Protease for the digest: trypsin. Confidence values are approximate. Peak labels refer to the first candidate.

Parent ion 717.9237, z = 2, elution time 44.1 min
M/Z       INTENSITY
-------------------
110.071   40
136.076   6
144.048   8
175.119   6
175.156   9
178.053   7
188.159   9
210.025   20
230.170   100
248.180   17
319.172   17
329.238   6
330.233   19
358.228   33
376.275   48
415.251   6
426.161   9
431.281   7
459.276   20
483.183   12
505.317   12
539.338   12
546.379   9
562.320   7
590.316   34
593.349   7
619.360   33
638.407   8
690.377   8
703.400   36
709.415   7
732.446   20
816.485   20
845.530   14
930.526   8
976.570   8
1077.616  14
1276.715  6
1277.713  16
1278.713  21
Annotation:
  230.170 intact tag
  330.233 a1
  358.228 b1
  376.275 y1
  431.281 a2
  459.276 b2
  505.317 y2
  562.320 a3
  590.316 b3
  619.360 y3
  703.400 b4
  709.415 parent-NH3(2+)
  732.446 y4
  816.485 b5
  845.530 y5
  930.526 b6
  976.570 y6
  1077.616 y7
Suggested sequence: (tmt)-QTMLINEK(tmt)
Match confidence: firm
Modified residues: a TMT 6/10/11-plex tag on the N-terminus and a TMT 6/10/11-plex tag on K8 | Molecular formula: C57[13C]8H113N13[15N]2O18S | Theoretical neutral mass: 1433.8318 Da | Neutral mass: 1433.833 Da | Stretches of unproven order: none